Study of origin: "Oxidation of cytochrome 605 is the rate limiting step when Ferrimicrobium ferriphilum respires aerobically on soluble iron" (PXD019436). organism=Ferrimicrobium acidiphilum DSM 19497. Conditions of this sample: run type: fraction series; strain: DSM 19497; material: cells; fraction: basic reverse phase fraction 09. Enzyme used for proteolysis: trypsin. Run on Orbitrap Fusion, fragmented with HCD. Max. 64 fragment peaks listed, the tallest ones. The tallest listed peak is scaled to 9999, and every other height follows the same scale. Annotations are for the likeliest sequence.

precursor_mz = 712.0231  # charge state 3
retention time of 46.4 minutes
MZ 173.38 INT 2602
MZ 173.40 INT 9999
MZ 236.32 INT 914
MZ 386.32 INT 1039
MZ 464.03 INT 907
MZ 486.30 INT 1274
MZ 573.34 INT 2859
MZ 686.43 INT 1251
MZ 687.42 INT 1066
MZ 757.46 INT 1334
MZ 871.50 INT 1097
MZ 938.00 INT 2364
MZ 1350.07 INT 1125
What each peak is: [(486.30, "y4"), (573.34, "y5 +S"), (686.43, "y6 +L"), (757.46, "y7 +A"), (871.50, "y8 +N")]
Peptide candidates:
  EMGQYFHWALNALSTLPR, 90%
Modified residues: none
Monoisotopic mass: 2133.0466 Da
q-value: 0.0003
Measured neutral mass: 2133.047 Da